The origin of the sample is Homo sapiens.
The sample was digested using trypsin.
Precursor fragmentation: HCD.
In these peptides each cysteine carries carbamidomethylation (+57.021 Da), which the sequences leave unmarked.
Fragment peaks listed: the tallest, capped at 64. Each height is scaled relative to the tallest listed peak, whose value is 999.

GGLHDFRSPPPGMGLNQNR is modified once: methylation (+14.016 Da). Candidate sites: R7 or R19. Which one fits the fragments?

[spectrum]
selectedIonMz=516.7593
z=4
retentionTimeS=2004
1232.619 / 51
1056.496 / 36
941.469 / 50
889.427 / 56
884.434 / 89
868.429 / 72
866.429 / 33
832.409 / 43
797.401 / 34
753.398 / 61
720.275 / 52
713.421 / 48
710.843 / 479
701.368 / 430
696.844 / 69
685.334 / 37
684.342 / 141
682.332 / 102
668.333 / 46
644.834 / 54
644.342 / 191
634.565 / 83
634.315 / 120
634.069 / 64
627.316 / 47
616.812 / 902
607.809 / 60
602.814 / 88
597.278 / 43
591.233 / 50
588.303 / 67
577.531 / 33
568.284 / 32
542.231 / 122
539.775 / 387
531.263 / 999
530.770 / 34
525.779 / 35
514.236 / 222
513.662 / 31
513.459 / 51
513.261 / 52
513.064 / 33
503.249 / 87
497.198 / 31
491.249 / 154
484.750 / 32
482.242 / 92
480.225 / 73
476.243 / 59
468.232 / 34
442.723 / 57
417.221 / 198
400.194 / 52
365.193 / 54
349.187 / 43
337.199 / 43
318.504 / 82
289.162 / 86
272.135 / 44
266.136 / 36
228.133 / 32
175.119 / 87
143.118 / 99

Site = R7; peptide = GGLHDFR(+14.02)SPPPGMGLNQNR. It is R7, and not R19, that fits y4 at 531.263, b12(2+) at 616.812 and b14(2+) at 710.843.

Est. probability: 99%
Peaks accounted for:
175.119 y1
228.133 b3
266.136 y4(2+)
272.135 y2-17
289.162 y2
337.199 a4
349.187 internal-PPPG
365.193 b4
400.194 y3-17
417.221 y3
442.723 b8(2+)
480.225 b5
482.242 b9-18(2+)
491.249 b9(2+)
514.236 y4-17
530.770 b10-18(2+)
531.263 y4
539.775 b10(2+)
588.303 b11(2+)
607.809 b12-18(2+)
616.812 b12(2+)
627.316 y5-17
634.315 y12(2+)
644.342 y5
682.332 b13(2+)
684.342 y6-17
701.368 y6
710.843 b14(2+)
797.401 b7
832.409 y7
866.429 b8-18
884.434 b8
889.427 y8
1232.619 b12